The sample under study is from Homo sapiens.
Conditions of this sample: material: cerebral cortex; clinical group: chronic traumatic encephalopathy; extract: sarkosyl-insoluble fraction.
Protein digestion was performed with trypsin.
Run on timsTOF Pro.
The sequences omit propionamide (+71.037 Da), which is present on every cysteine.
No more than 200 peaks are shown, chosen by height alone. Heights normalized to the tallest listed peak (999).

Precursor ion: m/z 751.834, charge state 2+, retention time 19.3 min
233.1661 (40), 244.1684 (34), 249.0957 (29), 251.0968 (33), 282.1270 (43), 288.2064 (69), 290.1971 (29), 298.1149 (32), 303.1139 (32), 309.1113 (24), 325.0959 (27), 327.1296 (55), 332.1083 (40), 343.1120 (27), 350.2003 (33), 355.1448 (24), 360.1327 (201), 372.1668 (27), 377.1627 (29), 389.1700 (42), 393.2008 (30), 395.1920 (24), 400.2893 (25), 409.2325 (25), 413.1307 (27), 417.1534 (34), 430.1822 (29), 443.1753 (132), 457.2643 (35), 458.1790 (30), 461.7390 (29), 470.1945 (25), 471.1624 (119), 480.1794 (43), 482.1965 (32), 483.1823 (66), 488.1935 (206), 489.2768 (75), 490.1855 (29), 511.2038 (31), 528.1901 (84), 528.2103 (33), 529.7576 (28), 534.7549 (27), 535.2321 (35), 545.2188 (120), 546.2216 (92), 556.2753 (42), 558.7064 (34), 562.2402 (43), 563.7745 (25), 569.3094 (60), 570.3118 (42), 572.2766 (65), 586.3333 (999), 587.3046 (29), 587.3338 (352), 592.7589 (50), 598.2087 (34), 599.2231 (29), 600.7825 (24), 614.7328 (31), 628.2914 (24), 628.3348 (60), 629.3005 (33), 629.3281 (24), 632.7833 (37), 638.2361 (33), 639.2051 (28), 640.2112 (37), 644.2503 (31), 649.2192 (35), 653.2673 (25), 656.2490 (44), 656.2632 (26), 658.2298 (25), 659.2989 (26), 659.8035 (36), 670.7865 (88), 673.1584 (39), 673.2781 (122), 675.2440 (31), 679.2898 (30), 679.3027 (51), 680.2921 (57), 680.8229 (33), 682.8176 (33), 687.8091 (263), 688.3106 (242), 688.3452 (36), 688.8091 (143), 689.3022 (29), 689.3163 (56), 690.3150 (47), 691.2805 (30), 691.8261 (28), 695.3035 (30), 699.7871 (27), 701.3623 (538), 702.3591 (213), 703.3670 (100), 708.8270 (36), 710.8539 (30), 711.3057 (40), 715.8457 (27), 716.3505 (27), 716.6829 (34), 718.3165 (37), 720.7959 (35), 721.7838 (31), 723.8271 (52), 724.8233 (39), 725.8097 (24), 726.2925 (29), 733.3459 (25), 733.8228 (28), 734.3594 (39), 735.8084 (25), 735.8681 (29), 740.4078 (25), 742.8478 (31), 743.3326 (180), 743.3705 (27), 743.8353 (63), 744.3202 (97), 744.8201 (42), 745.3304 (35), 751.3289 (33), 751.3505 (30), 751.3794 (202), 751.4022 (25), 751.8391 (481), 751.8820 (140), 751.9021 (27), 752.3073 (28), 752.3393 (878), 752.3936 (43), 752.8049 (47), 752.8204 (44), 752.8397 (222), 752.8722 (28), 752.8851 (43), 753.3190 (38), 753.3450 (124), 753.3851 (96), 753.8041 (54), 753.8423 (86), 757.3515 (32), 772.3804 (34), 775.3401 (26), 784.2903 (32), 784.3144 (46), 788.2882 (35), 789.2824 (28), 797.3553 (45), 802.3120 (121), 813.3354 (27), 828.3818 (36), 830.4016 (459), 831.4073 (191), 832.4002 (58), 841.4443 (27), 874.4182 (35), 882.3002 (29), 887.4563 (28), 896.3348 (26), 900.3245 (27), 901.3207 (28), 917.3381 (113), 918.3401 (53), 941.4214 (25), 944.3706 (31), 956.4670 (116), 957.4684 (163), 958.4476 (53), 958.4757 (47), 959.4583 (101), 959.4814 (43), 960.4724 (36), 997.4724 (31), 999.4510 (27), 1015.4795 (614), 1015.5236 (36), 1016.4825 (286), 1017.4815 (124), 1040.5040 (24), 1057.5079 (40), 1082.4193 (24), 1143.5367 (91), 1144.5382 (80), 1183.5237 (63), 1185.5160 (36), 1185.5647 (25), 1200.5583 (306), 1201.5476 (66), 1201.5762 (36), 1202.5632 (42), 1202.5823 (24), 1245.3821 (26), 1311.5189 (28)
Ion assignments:
mz,ion
288.2064,y2+ +LR
489.2768,y4+ +NS
586.3333,y5+ +P
701.3623,y6+ +D
830.4016,y7+ +E
958.4476,y8+ +Q
1015.4795,y9+ +G
1143.5367,y10+ +Q
572.2766,y10++
1200.5583,y11+ +G
600.7825,y11++
687.8091,y12++ +C
303.1139,b3+ +GAC
360.1327,b4+ +G
488.1935,b5+ +Q
545.2188,b6+ +G
673.2781,b7+ +Q
802.3120,b8+ +E
917.3381,b9+ +D
569.3094,y5-NH3+
941.4214,y8-NH3+
997.4724,y9-H2O+
1183.5237,y11-NH3+
679.2898,y12-NH3++
471.1624,b5-NH3+
528.1901,b6-NH3+
656.2490,b7-NH3+
784.3144,b8-H2O+
900.3245,b9-NH3+
1311.5189,b13-NH3+
743.3326,parent-NH3++
751.8391,parent++
327.1296,internal-DPN
417.1534,internal-CGQG
570.3118,y5-NH3+ isotope
587.3338,y5+ isotope
688.3106,y12++ isotope
688.8091,y12++ 2nd isotope
689.3163,y12++ 3rd isotope
702.3591,y6+ isotope
703.3670,y6+ 2nd isotope
743.8353,parent-NH3++ isotope
831.4073,y7+ isotope
901.3207,b9-NH3+ isotope
918.3401,b9+ isotope
1016.4825,y9+ isotope
1017.4815,y9+ 2nd isotope
1144.5382,y10+ isotope
Match: GACGQGQEDPNSLR
Confidence: very strong
Modified residues: only the fixed ones; Molecular formula: C58H95N21O24S; Intensity explained: 52%; Backbone bonds with an ion: 10 of 13; Protein match: Serine protease HTRA1 (HTRA1, Q92743); Residues: 153-166; Measured neutral mass: 1501.653 Da